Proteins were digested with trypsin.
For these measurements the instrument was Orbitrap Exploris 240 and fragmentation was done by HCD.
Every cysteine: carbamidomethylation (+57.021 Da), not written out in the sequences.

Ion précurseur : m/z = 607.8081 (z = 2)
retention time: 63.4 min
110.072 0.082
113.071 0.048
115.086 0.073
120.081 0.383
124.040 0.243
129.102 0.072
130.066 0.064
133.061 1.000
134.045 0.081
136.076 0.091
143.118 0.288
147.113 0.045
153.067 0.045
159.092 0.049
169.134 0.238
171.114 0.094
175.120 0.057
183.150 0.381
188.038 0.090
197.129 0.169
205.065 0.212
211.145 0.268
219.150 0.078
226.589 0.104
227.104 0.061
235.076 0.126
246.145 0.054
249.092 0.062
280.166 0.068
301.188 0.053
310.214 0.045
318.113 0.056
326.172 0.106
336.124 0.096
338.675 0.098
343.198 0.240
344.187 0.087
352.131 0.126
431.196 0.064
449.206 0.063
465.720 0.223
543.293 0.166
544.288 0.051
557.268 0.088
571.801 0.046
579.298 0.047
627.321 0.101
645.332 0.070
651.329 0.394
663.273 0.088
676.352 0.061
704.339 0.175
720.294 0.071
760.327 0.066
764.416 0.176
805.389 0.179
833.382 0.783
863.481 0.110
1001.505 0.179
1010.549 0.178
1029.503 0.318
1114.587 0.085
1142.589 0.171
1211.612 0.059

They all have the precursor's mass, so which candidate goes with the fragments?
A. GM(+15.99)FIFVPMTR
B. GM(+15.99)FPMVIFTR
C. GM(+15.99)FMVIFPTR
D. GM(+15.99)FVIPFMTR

Which one? D, GM(+15.99)FVIPFMTR. Totals of matched b and y ions: 6 for A, 6 for B, 6 for C and 9 for D.

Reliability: confident
Peak labels:
120.081,immonium F
175.120,y1
205.065,b2
326.172,y5(2+)
352.131,b3
579.298,y9(2+)
651.329,y5
764.416,y6
863.481,y7
1010.549,y8